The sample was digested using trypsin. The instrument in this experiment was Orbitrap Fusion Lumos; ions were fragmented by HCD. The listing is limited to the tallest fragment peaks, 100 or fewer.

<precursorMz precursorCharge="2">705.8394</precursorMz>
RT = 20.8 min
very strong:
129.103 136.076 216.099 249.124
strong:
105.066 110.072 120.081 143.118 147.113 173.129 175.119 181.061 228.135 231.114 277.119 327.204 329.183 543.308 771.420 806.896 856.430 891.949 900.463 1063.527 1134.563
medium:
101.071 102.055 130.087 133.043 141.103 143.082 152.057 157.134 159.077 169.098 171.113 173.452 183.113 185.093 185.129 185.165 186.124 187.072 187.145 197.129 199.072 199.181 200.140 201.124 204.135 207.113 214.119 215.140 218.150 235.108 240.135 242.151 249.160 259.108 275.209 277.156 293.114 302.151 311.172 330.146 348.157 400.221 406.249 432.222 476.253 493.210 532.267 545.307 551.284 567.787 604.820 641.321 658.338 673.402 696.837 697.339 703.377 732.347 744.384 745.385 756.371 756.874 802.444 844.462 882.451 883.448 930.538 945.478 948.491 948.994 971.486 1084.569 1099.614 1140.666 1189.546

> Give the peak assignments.
y1 147.113, y2 275.209, y3 406.249, y4 543.308, y5 658.338, y6 771.420, y7 900.463, y8 1063.527, y8²⁺ 532.267, y9 1134.563, y9²⁺ 567.787, y10²⁺ 641.321, b2 277.119, b3 348.157, y1-H2O 129.103, y1-NH3 130.087, y7-H2O 882.451, b2-H2O 259.108, b3-H2O 330.146, b4-H2O 493.210, a1 102.055, a2 249.124, precursor-H2O²⁺ 696.837, imm. H 110.072, imm. F 120.081, imm. Y 136.076, precursor-H2O²⁺ iso1 697.339, y7-H2O iso1 883.448

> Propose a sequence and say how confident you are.
EFAYEIDHMKK - 0.99